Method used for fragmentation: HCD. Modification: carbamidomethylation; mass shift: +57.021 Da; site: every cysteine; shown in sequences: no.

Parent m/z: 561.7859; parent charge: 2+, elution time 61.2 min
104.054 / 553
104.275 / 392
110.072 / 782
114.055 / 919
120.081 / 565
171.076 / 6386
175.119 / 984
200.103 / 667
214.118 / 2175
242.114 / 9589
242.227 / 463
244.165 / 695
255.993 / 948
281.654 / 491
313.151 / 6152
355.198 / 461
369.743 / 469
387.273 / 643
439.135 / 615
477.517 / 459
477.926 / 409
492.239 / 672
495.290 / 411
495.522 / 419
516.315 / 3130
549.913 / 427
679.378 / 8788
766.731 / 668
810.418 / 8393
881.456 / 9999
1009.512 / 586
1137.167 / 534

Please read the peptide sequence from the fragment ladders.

The precursor is at m/z 561.7859, its charge is 2+, and its neutral mass is 1121.557 Da.

In the y series, reading runs from the C-terminus and begins at water plus a proton (19.018):
y1 175.119: +156.101 = R
y3 387.273: +212.154 = a gap that fits L/I + V (order open)
y4 516.315: +129.042 = E
y5 679.378: +163.063 = Y
y6 810.418: +131.040 = M
y7 881.456: +71.038 = A
y(n) 1009.512: +128.056 = a gap that fits Q, or A + G (order open)
MH+ exceeds the last y ion by 113.05, corresponding to A with the terminal +42.01

Starting from a proton (1.007), the b series reads from the N-terminus:
b1 114.055: +113.048 = A with the terminal +42.01
b2 171.076: +57.021 = G
b3 242.114: +71.038 = A
b4 313.151: +71.037 = A

From these steps alone: [Acetyl]-AGAAMYE[212.154]R.

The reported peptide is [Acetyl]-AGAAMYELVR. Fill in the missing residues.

212.154 = LV (calculated 212.152)
Peptide mass: 1121.554 Da (calculated).

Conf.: confident
Peak assignments: 881.456 -> y7, 242.114 -> b3, 679.378 -> y5, 810.418 -> y6, 171.076 -> b2, 313.151 -> b4, 516.315 -> y4, 214.118 -> a3, 175.119 -> y1, 114.055 -> b1, 200.103 -> GAA internal, 387.273 -> y3, 1009.512 -> y9, 104.054 -> immonium M